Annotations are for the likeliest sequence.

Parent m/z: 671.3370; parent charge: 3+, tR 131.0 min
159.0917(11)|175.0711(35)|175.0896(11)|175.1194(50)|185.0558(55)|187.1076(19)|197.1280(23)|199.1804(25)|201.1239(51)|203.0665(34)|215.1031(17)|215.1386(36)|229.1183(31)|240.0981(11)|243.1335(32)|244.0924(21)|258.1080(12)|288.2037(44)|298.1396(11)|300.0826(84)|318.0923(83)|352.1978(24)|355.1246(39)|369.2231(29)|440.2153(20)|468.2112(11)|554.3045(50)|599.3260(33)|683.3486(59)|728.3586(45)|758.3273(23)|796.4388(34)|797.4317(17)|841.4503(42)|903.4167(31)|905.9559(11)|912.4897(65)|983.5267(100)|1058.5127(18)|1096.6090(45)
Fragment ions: 175.07 [a2] | 175.12 [y1] | 185.06 [b2-H2O] | 187.11 [int. SV] | 201.12 [int. DI-CO] | 203.07 [b2] | 215.14 [int. IE-CO] | 229.12 [int. DI] | 240.10 [int. EQ-H2O] | 243.13 [int. IE] | 244.09 [int. QD] | 258.11 [int. EQ] | 300.08 [b3-H2O] | 318.09 [b3] | 599.33 [y5] | 841.45 [y7] | 912.49 [y8] | 983.53 [y9] | 1096.61 [y10]
Call: DSDIEQDLLAALETHSVR
Estimated confidence: secure
Mods: none; Molecular formula: C84H138N24O33; Calculated mass: 2010.9858 Da; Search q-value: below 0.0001; Protein's organism: Ruegeria pomeroyi; Order not fixed by the main ion series: D1-S2, I4-L8, L12-E13, T14-V17

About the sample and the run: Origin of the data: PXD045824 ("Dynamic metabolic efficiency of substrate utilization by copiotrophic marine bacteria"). Organisms in this study: Alteromonas macleodii and Ruegeria pomeroyi DSS-3. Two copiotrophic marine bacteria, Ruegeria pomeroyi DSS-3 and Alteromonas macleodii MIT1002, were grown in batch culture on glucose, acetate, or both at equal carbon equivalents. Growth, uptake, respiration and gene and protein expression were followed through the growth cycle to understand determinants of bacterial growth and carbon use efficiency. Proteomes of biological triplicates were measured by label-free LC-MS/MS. Conditions of this sample: strain: DSS-3; material: cells; medium: acetate. Proteins were cut into peptides with trypsin. Instrument | Orbitrap Fusion.